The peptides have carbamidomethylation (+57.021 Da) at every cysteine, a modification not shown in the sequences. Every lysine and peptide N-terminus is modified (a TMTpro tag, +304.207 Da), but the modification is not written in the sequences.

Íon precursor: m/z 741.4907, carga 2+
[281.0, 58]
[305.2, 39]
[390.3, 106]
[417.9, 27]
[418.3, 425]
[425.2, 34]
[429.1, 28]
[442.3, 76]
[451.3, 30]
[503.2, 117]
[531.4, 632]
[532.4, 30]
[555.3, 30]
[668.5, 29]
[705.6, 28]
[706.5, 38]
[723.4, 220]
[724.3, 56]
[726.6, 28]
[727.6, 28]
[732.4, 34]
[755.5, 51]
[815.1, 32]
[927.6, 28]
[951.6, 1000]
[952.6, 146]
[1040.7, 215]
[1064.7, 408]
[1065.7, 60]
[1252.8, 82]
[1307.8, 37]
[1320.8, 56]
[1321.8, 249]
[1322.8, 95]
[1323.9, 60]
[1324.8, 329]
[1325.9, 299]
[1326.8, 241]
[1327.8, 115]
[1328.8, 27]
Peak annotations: 390.3 a_1, 418.3 b_1, 425.2 y_4-NH3, 442.3 y_4, 531.4 b_2, 532.4 b_2 13C, 555.3 y_5, 668.5 y_6, 732.4 precursor-H2O 2+, 755.5 y_7, 927.6 b_6, 951.6 y_9, 952.6 y_9 13C, 1040.7 b_7, 1064.7 y_10, 1065.7 y_10 13C, 1307.8 b_10
Sequence: LIPVSLLPLGR
Confidence in the match: 99%
Could also be: none close
Chemical formula: C64[13C]7H125N15[15N]2O16
Calculated monoisotopic mass: 1480.9666 Da
Precursor error: +0.2 ppm
Backbone bonds with an ion: 7 of 10
Source protein: Putative CONSERVED INTEGRAL MEMBRANE PROTEIN (KY5_4760, A0A291QDY3)
Residues: 108-118
Taxon: Streptomyces formicae
Neutral mass: 1480.967 Da
Residues whose order the peaks leave open: P3-V4, P8-G10

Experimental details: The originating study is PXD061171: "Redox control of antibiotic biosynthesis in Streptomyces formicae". The biological source of the sample is Streptomyces formicae. Experimental condition: material: whole-cell biomass; medium: SFM agar; time: 5 days growth. The protein sample was treated with trypsin for digestion. Instrument: Orbitrap Eclipse (fragmentation by CID). Fragment tolerance: 0.5 m/z.